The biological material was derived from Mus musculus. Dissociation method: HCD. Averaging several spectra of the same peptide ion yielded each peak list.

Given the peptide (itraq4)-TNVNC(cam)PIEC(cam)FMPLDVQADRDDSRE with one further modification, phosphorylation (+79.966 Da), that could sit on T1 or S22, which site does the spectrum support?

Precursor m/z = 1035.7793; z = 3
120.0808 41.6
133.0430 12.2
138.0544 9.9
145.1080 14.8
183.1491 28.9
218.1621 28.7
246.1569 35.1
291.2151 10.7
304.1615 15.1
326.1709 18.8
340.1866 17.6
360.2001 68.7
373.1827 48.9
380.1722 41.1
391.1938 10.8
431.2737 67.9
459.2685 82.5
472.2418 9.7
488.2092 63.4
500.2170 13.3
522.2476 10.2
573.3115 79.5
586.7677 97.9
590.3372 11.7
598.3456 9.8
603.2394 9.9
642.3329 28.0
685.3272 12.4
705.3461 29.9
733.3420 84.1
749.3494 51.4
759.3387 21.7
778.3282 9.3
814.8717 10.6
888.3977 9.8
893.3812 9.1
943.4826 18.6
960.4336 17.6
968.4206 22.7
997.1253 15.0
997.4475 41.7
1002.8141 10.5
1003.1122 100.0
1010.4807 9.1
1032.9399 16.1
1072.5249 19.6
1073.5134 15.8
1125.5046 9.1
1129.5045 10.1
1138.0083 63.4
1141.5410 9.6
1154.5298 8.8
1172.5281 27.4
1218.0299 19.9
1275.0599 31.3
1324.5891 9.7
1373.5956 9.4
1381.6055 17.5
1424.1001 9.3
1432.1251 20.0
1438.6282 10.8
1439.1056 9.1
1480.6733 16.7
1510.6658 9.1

b3+ at 459.2685, b4+ at 573.3115 and b5+ at 733.3420 can be explained by S22 but not by T1. Result: site S22, (itraq4)-TNVNC(cam)PIEC(cam)FMPLDVQADRDDS(ph)RE.

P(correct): 99%
Peaks accounted for:
- 120.0808: Imm-F
- 133.0430: Imm-C(cam)
- 145.1080: whole tag
- 218.1621: a1+
- 246.1569: b1+
- 304.1615: y2+
- 326.1709: internal PLD
- 340.1866: internal PIE
- 360.2001: b2+
- 373.1827: y3-H3PO4+
- 380.1722: y6-H3PO4++
- 431.2737: a3+
- 459.2685: b3+
- 488.2092: y4-H3PO4+
- 500.2170: internal C(cam)PIE
- 573.3115: b4+
- 586.7677: y10-H3PO4++
- 603.2394: y5-H3PO4+
- 705.3461: a5+
- 733.3420: b5+
- 749.3494: y13-H3PO4++
- 759.3387: y6-H3PO4+
- 778.3282: internal PIEC(cam)FM
- 814.8717: y14-H3PO4++
- 888.3977: y15-H3PO4++
- 943.4826: b7+
- 968.4206: y16-H3PO4++
- 1003.1122: precursor-H3PO4+++
- 1032.9399: y17-H3PO4++
- 1072.5249: b8+
- 1073.5134: b8+ isotope
- 1138.0083: y19-H3PO4++
- 1172.5281: y10-H3PO4+
- 1218.0299: y20-H3PO4++
- 1324.5891: y22-H3PO4++
- 1381.6055: y23-H3PO4++
- 1510.6658: b11+